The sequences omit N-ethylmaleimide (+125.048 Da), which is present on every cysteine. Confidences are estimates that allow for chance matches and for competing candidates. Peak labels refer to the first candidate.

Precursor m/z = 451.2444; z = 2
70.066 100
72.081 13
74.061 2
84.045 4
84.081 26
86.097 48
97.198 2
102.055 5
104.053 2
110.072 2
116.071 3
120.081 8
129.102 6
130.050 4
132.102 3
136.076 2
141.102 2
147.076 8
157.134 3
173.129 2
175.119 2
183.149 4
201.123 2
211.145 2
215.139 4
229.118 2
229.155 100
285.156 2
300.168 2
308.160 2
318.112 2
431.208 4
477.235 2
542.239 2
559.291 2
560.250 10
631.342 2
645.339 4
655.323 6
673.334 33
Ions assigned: {"70.07": "imm(P)", "229.16": "y(2)+", "86.10": "imm(L/I)", "673.33": "b(5)+", "560.25": "b(4)+", "655.32": "b(5)-H2O+", "102.06": "imm(E)", "431.21": "b(3)+", "645.34": "a(5)+", "84.05": "imm(E-H2O)", "132.10": "y(1)+", "542.24": "b(4)-H2O+", "318.11": "internal GME", "104.05": "imm(M)", "211.15": "y(2)-H2O+", "300.17": "b(2)+"}
Shortlist:
* K[GG]GMELPI (confidence 99%)
Chemical formula: C39H68N10O12S | Bonds covered: 5 of 6 | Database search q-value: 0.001 | Protein match: ER lumen protein-retaining receptor erd-2.2 (erd-2.2, Q09473) | Residues: 207-213 | Organism: Caenorhabditis elegans

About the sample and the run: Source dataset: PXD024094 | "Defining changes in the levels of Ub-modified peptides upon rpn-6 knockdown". Taxon: Caenorhabditis elegans. Sample details: material: whole worms; genotype: wild type; time: day 5 of adulthood; extract: diGly (K-ε-GG) peptide enrichment; treatment: vector RNAi (control). Proteins were digested with trypsin. Recorded with HCD fragmentation (instrument: Q Exactive HF).